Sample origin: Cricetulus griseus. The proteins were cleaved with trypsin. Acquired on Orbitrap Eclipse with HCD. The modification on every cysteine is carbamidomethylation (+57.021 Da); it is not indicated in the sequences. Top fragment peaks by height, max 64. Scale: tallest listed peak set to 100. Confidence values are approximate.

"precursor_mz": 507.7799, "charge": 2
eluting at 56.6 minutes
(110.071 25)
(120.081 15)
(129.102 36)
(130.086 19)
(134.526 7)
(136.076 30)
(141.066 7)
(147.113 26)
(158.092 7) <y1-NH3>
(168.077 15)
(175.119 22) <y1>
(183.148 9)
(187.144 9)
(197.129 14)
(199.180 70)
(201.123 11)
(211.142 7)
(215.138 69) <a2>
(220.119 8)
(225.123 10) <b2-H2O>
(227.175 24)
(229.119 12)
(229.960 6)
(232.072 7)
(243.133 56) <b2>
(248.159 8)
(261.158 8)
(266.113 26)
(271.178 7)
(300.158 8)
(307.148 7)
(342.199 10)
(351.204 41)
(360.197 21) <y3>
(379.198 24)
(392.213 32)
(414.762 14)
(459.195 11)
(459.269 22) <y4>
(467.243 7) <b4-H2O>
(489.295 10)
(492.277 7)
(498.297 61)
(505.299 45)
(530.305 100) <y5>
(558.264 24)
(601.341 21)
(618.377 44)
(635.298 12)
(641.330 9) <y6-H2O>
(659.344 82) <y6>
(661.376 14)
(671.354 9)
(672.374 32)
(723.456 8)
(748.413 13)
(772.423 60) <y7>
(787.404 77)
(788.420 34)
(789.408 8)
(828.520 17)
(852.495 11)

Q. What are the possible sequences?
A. ELLEAVNAR
ID confidence: 0.99
Probable second peptide in the scan: QGPLLIGSTK, 2+, precursor 507.30. Ions: y1 147.113, y2 248.159, y4 392.213, y5 505.299, y6 618.377, y8 828.520